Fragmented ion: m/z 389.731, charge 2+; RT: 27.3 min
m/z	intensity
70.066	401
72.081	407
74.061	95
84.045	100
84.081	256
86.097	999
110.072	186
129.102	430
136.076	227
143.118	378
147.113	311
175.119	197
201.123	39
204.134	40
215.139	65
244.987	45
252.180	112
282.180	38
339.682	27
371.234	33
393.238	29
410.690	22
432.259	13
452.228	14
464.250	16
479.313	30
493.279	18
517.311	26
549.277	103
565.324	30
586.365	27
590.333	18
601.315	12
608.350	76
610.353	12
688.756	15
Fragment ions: none made
Ranking: no confident match

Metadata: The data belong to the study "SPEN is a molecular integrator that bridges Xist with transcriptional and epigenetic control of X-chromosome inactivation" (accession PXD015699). Species sampled: Mus musculus. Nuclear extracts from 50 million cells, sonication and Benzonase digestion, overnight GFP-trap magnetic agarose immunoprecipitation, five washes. Sample conditions: material: nuclear extract; extract: GFP-trap immunoprecipitate. The protease here was trypsin. The instrument was Q Exactive HF-X, and the fragmentation method was HCD.